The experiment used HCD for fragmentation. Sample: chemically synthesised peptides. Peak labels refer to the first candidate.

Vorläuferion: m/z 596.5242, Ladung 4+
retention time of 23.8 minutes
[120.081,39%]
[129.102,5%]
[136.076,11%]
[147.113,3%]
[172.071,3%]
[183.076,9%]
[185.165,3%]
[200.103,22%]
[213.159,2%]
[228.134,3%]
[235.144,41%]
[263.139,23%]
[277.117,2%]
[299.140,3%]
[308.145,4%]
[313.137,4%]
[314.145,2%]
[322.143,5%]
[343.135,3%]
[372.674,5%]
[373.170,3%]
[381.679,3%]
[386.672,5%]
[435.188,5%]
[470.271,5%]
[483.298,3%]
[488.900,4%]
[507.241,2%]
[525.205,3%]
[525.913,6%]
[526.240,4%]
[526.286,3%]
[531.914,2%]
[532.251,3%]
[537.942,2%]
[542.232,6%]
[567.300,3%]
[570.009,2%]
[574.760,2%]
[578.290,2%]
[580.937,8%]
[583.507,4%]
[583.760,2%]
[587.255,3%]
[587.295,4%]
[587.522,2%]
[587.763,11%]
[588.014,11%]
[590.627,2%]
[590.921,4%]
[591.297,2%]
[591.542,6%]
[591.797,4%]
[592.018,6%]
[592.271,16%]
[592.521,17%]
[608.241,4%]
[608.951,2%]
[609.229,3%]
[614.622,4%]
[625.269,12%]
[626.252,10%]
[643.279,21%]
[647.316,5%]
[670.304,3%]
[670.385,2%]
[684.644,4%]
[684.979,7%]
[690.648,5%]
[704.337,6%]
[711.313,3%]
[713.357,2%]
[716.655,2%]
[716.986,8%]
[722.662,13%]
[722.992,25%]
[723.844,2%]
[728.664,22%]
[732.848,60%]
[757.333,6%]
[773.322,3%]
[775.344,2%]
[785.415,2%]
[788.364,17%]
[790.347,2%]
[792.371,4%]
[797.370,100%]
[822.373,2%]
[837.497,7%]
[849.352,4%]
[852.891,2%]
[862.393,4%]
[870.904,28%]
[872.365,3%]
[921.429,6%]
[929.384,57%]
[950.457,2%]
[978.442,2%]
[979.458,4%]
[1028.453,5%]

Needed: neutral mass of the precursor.
(m/z − 1.00728) × 4 = 2382.068 Da.

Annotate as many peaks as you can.
y1 at 147.113 | y4 at 470.271 | y6 at 670.385 | y7 at 785.415 | y10(2+) at 567.300 | y11(2+) at 647.316 | y12(2+) at 704.337 | y13(2+) at 732.848 | y13(3+) at 488.900 | y14(2+) at 797.370 | y14(3+) at 531.914 | y15(2+) at 870.904 | y15(3+) at 580.937 | y16(2+) at 921.429 | y16(3+) at 614.622 | y17(2+) at 978.442 | y19(3+) at 690.648 | y20(3+) at 728.664 | b2 at 200.103 | b3 at 314.145 | b6 at 542.232 | b7 at 643.279 | b8 at 790.347 | y1-H2O at 129.102 | y13-H2O(2+) at 723.844 | y14-H2O(2+) at 788.364 | y15-NH3(2+) at 862.393 | b2-NH3 at 183.076 | b6-NH3 at 525.205 | b7-H2O at 625.269 | b7-NH3 at 626.252 | b8-NH3 at 773.322 | precursor-H2O(4+) at 592.018 | precursor-NH3(4+) at 592.271 | internal NG at 172.071 | internal FE at 277.117 | internal NGGN at 343.135 | internal TFEG at 435.188 | immonium F at 120.081 | immonium Y at 136.076 | y14(3+) iso1 at 532.251 | precursor-NH3(4+) iso1 at 592.521

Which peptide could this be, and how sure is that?
AQNGGNTFEGNC(cam)YGKDSISVHK
Confidence: very strong, 99%
Next best: nothing close

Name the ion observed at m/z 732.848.
For m/z 732.848, the assignment is y13(2+): the last 13 residues (GNCYGKDSISVHK), charge 2+.

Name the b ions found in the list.
b2, b3, b6, b7 and b8.

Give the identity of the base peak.
For m/z 797.370, the assignment is y14(2+): the last 14 residues (EGNCYGKDSISVHK), charge 2+.